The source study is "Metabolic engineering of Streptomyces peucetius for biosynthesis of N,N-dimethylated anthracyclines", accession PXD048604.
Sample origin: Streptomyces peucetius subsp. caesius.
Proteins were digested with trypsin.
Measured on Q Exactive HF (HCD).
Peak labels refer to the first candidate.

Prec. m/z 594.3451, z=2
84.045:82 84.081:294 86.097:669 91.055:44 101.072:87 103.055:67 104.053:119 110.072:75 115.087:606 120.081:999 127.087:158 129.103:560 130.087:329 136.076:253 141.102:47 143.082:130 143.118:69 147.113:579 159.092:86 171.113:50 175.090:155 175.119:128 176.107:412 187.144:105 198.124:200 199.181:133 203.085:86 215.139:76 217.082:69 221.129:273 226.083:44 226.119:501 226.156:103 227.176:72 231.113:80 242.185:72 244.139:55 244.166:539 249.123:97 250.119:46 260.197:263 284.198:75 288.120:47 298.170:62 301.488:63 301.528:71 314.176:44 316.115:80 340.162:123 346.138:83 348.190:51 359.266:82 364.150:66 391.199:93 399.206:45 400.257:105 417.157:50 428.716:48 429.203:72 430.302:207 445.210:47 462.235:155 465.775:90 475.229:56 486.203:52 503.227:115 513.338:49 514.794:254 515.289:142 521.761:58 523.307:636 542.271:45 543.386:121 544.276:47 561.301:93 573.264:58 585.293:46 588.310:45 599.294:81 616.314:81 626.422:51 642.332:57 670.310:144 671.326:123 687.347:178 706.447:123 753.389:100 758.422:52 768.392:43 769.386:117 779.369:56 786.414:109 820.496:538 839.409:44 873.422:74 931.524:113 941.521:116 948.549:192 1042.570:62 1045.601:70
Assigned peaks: 147.113 [y(1) +K], 260.197 [y(2) +I], 359.266 [y(3) +V], 430.302 [y(4) +A], 543.386 [y(5) +L], 706.447 [y(6) +Y], 820.496 [y(7) +N], 948.549 [y(8) +Q], 1045.601 [y(9) +P], 523.307 [y(9)(2+)], 143.082 [b(2) +AA], 129.103 [y(1)-H2O], 130.087 [y(1)-NH3], 242.185 [y(2)-H2O], 931.524 [y(8)-NH3], 514.794 [y(9)-NH3(2+)], 115.087 [a(2)], 284.198 [LAV internal], 340.162 [PQN internal], 348.190 [YLA internal], 391.199 [NYL internal], 462.235 [NYLA internal], 503.227 [PQNY internal], 687.347 [PQNYLA internal], 84.045 [immonium Q-NH3], 84.081 [immonium K-NH3], 86.097 [immonium L/I], 101.072 [immonium Q], 136.076 [immonium Y]
Proposed sequence: AAPQNYLAVIK, very high, 99%
PTMs: none; Elemental formula: C55H90N14O15; Error: +3.9 ppm; Share of listed intensity explained: 47%; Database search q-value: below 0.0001; Organism: Streptomyces peucetius; Neutral mass: 1186.676 Da; Order taken from the database: none
Probable co-eluting peptide: FTDAELIGVPK, charge 2, m/z 595.33; its peaks: 244.166 [y(2)], 249.123 [b(2)], 364.150 [b(3)], 400.257 [y(4)], 513.338 [y(5)], 626.422 [y(6)]